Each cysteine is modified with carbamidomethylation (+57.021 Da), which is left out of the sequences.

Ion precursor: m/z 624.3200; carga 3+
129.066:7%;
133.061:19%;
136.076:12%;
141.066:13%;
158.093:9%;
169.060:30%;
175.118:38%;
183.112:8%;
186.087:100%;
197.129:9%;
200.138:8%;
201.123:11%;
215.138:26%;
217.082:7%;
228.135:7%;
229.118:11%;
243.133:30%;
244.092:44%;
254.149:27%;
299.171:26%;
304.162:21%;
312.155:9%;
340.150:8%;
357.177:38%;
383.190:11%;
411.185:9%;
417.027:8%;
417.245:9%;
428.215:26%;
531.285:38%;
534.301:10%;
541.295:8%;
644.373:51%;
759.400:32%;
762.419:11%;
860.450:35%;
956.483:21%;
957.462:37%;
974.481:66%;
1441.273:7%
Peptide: ANLQ[Deamidated]IDQINTDLNLER - 99%
Mods: deamidation on Q4
Calculated mass: 1869.9432 Da
Precursor mass error: -2.7 ppm
Intensity explained: 82%
Backbone bonds with an ion: 12 of 15
Residues whose order the peaks leave open: A1-N2, D6-I8
Assignments:
186.087: b2
974.481: y8
644.373: y5
244.092: internal-DQ
175.118: y1
357.177: internal-NLQ[Deamidated]
531.285: y4
957.462: y8-NH3
860.450: y7
759.400: y6
243.133: internal-LQ[Deamidated]
169.060: b2-NH3
299.171: b3
428.215: b4
215.138: internal-LQ[Deamidated]-CO
304.162: y2
956.483: y8-H2O
201.123: internal-ID-CO
229.118: internal-ID
417.245: y3
158.093: a2
411.185: b4-NH3
541.295: b5
200.138: internal-NL-CO
217.082: internal-TD
228.135: internal-NL

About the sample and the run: Species of origin: Homo sapiens. Sample details: material: ectopic endometriotic stromal cells; method: SILAC spike-in standard, Q Exactive LC-MS/MS. The protease here was trypsin. The experiment used HCD for fragmentation.